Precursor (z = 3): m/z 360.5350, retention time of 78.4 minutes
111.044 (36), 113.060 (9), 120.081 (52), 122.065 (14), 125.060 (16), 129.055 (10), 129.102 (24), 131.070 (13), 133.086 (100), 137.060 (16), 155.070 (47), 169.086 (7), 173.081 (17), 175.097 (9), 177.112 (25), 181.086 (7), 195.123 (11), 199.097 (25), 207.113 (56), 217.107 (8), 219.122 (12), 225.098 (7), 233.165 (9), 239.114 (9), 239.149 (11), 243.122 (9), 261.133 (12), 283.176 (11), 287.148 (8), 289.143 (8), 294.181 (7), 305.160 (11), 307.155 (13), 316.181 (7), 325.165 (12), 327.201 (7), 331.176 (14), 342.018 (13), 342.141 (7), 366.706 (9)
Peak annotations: 294.18 y2, 316.18 y5 2+, 366.71 y6 2+, 207.11 a2, 120.08 imm. F
Best candidate: SFITHSLKF
ID confidence: probable, 90%
Modified residues: none
Molecular formula: C52H78N12O13
Calculated monoisotopic mass: 1078.5811 Da
Explained intensity: 19%
Cleavages seen: 3 of 8
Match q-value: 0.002
Source protein: Centrosomal protein of 192 kDa (CEP192, Q8TEP8)
Position in protein: 2467-2475
Order taken from the database: S1-I3, H5-L7, K8-F9

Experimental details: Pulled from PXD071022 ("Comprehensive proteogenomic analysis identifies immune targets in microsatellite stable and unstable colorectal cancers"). The origin of the sample is Homo sapiens. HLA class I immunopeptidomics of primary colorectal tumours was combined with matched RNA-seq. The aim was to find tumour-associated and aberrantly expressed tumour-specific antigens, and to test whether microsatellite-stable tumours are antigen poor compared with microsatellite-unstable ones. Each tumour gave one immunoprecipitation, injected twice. The sample: material: primary tumor tissue (sigmoid colon); clinical group: colon adenocarcinoma; extract: HLA class I peptides (W6/32 immunoprecipitation). Protease digestion: not performed. Source instrument: Orbitrap Ascend.